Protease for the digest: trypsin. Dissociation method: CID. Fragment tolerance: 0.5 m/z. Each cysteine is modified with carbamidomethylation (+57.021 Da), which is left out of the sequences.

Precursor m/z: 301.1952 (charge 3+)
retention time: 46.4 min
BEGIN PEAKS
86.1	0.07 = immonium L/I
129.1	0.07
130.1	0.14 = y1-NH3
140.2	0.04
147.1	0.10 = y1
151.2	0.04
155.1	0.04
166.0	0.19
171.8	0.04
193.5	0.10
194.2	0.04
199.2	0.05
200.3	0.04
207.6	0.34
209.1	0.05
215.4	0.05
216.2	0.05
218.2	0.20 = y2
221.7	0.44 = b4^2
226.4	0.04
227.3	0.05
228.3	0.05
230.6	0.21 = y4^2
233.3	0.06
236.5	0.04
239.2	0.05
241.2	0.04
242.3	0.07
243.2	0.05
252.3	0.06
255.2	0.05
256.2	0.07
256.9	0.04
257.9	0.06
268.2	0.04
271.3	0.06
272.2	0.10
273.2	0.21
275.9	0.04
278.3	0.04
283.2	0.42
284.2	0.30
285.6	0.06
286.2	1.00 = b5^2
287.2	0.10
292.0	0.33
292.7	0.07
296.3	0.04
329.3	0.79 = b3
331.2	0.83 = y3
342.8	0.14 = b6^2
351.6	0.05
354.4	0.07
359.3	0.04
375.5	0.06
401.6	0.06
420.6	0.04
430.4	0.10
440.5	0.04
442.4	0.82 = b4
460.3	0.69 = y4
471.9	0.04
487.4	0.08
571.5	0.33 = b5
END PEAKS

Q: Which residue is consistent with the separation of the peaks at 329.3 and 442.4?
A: The gap is 113.1, which matches leucine or isoleucine (L/I), residue mass 113.1.

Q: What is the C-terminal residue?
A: K = lysine.

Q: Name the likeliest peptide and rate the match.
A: KSIIELAK (prob. 99%)

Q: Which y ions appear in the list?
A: y1, y2, y3 and y4.

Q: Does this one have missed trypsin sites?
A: 1, namely after K1.

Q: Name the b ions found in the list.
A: b3, b4, b5 and b6.

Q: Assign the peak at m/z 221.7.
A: m/z 221.7, ion b4^2, the first 4 residues (KSII), charge 2+.